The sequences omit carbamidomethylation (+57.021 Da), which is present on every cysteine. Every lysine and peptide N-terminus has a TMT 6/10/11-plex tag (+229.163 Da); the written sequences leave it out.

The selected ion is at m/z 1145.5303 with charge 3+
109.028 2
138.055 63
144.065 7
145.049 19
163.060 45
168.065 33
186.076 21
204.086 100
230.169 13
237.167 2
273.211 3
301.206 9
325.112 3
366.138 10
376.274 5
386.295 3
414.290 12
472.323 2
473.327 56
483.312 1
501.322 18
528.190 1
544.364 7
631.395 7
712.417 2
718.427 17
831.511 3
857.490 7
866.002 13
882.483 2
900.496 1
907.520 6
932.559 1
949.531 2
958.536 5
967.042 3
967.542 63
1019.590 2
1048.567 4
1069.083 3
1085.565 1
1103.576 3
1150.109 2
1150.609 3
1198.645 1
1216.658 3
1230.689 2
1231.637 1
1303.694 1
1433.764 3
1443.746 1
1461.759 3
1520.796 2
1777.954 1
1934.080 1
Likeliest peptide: ALSPN(HexNAc2Hex8)STISSAPK picked at isotope +1 - fairly high, 90%
Modifications: an N-glycan of composition HexNAc2Hex8 on N5
Calculated mass: 3432.5793 Da
Bond coverage: 11 of 12
Measured neutral mass: 3433.569 Da (M+1 peak)
Annotated peaks: [(138.055, "HexNAc fragment oxonium"), (144.065, "HexNAc fragment oxonium"), (168.065, "HexNAc-2H2O oxonium"), (186.076, "HexNAc-H2O oxonium"), (204.086, "HexNAc oxonium"), (230.169, "cleaved tag"), (237.167, "y2(2+)"), (273.211, "a1"), (301.206, "b1"), (366.138, "HexHexNAc oxonium"), (376.274, "y1"), (386.295, "a2"), (414.290, "b2"), (473.327, "y2"), (483.312, "b3-H2O"), (501.322, "b3"), (528.190, "Hex2HexNAc oxonium"), (544.364, "y3"), (631.395, "y4"), (712.417, "b5"), (718.427, "y5"), (831.511, "y6"), (866.002, "Y0(2+)"), (882.483, "b7-H2O"), (900.496, "b7"), (932.559, "y7"), (967.542, "Y1(2+)"), (1019.590, "y8"), (1069.083, "Y2(2+)"), (1150.109, "Y3(2+)"), (1150.609, "Y3(2+)+i"), (1230.689, "y10"), (1934.080, "Y1")]

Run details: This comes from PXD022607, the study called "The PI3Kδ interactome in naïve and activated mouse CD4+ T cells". Derived from Mus musculus. The sample: material: CD4+ T cell blasts; extract: streptavidin affinity purification; mixed: p110δ-AviTag vs control pull-down, unstimulated vs TCR-stimulated. The digest was prepared with trypsin. Fragment spectra were generated by HCD and measured on Q Exactive Plus.